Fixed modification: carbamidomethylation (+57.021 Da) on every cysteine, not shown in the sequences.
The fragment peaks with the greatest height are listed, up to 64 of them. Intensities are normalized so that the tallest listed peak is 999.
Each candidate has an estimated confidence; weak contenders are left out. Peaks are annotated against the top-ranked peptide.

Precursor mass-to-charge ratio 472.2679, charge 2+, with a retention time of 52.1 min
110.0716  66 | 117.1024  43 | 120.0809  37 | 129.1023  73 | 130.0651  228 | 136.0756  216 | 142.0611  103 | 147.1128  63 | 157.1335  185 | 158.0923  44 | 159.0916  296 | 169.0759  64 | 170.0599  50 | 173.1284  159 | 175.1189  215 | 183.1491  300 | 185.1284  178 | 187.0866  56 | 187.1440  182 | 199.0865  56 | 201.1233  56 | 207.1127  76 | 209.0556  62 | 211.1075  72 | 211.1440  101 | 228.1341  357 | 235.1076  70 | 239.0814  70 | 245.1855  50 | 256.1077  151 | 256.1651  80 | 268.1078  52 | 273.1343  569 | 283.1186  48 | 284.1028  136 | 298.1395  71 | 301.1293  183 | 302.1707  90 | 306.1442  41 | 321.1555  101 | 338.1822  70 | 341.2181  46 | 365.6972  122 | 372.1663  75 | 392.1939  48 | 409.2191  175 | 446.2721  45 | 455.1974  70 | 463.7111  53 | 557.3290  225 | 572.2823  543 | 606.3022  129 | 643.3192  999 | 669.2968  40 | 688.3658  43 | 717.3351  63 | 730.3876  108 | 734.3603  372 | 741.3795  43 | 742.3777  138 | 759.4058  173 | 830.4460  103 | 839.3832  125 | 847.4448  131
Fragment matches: 129.1023: y_1-H2O, 147.1128: y_1, 157.1335: a_2, 185.1284: b_2, 256.1651: b_3, 557.3290: y_5, 688.3658: y_6, 742.3777: y_7-NH3, 759.4058: y_7, 830.4460: y_8
Rank 1: LAAMPEALK [probable, 90%]
Calculated monoisotopic mass: 942.5208 Da; Matched intensity: 14%; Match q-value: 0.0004; Protein: Molecular co-chaperone STI1 (A0A0F7SZ19); Protein's organism: Phaffia rhodozyma; Precursor neutral mass: 942.521 Da; Order not fixed by the main ion series: P5-L8
Further peaks fit a co-eluting peptide: NWAYAYR/2 at m/z 472.22, with 175.1189: y_1, 301.1293: b_2, 338.1822: y_2, 372.1663: b_3, 409.2191: y_3, 572.2823: y_4, 643.3192: y_5

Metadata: Taxonomy: Phaffia rhodozyma. Recorded for this sample: strain: CBS 6938; material: cells; time: 12 h culture; extract: K-ε-GG ubiquitin remnant peptide enrichment. Cleavage enzyme: trypsin. The peptide ions were fragmented by HCD; the mass spectrometer was Q Exactive HF-X.